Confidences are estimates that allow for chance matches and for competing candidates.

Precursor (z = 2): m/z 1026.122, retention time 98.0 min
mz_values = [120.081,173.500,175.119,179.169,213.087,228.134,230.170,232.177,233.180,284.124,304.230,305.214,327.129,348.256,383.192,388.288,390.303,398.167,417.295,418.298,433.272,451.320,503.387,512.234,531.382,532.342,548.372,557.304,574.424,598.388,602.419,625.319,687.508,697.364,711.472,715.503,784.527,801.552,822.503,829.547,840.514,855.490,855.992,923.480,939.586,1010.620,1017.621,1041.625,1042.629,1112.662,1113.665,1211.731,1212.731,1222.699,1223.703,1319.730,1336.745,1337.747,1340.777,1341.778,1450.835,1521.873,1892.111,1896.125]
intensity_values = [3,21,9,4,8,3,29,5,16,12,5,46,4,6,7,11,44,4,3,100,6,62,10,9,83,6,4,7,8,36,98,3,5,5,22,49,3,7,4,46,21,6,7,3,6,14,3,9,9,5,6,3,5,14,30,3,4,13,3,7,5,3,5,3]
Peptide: [+304.2071]-LLALNPDAVELFK[+304.2071]
Estimated confidence: 99%
Mods: a TMTpro tag on the N-terminus and a TMTpro tag on K13 | Formula: C84[13C]14H161N17[15N]4O25 | Calculated mass: 2050.2324 Da | Bond coverage: 11 of 12 | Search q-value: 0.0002 | Protein match: Ubiquitin-associated domain-containing protein 1 (Ubac1, Q5XIR9) | Stretches of unproven order: P6-D7
Ion assignments: {"imm F": 120.081, "int. PD": 213.087, "int. LN": 228.134, "int. PDA": 284.124, "intact tag": 305.214, "int. NPD": 327.129, "int. PDAV": 383.192, "a1": 390.303, "int. NPDA": 398.167, "b1": 418.298, "y1": 451.320, "a2": 503.387, "int. PDAVE": 512.234, "b2": 531.382, "a3": 574.424, "y2": 598.388, "b3": 602.419, "int. PDAVEL": 625.319, "a4": 687.508, "y3": 711.472, "b4": 715.503, "a5": 801.552, "y4-H2O": 822.503, "b5": 829.547, "y4": 840.514, "y5": 939.586, "y6": 1010.620, "b7": 1041.625, "b7 M+1": 1042.629, "b8": 1112.662, "b8 M+1": 1113.665, "b9": 1211.731, "y8": 1222.699, "y9": 1336.745, "b10": 1340.777}

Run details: Organism(s): Rattus norvegicus. Sample conditions: material: whole brain. Proteins were proteolysed with trypsin. MS2 spectra: HCD, acquired on Orbitrap Fusion.